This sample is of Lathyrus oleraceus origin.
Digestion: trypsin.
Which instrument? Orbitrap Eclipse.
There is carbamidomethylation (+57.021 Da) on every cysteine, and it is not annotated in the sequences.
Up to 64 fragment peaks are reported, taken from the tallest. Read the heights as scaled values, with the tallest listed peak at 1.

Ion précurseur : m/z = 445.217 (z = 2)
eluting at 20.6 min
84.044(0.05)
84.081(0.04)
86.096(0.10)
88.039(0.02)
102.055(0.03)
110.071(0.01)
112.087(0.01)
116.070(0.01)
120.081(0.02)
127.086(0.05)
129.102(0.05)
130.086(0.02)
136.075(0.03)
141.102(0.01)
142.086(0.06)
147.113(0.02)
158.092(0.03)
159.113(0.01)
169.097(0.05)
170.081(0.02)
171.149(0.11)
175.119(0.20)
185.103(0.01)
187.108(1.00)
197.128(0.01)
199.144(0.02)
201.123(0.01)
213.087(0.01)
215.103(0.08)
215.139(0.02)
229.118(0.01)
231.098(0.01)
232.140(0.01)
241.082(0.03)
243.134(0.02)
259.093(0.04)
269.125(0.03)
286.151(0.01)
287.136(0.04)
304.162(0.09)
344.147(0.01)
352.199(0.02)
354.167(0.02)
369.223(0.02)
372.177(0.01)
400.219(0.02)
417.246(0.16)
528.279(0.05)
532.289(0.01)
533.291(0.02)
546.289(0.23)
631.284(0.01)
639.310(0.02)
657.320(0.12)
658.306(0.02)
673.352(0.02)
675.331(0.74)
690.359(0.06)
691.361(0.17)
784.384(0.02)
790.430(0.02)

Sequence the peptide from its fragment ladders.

In neutral form, the 2+ precursor at m/z 445.217 has a mass of 888.419 Da.

y-ion series, C-terminus onward, starting at 19.018 (water plus a proton):
y1 175.119: +156.101 = R
y2 304.162: +129.043 = E
y3 417.246: +113.084 = L/I
y4 546.289: +129.043 = E
y5 675.331: +129.042 = E
Between the last y ion and the whole peptide (MH+): 214.10 = a gap consistent with D + V

b-ion series, N-terminus onward, starting at 1.007 (a proton):
b2 215.103: +214.096 = a gap consistent with D + V
b3 344.147: +129.044 = E

These steps get as far as [214.096]EELER, leaving the gaps open. Read L as L or I.

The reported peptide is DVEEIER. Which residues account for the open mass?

The gap of 214.096 is DV, calculated 214.095.
The whole peptide comes to 888.419 Da, against 888.419 measured.

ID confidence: 0.99
Assignments:
84.044	imm(E-H2O)
86.096	imm(L/I)
88.039	a1
102.055	imm(E)
112.087	imm(R-NH3)
158.092	y1-NH3
175.119	y1
187.108	a2
201.123	VE-CO internal
215.103	b2
215.139	EI-CO internal
229.118	VE internal
231.098	EE-CO internal
241.082	EE-H2O internal
243.134	EI internal
259.093	EE internal
286.151	y2-H2O
287.136	y2-NH3
304.162	y2
344.147	b3
354.167	EEI-H2O internal
372.177	EEI internal
400.219	y3-NH3
417.246	y3
528.279	y4-H2O
546.289	y4
657.320	y5-H2O
658.306	y5-NH3
675.331	y5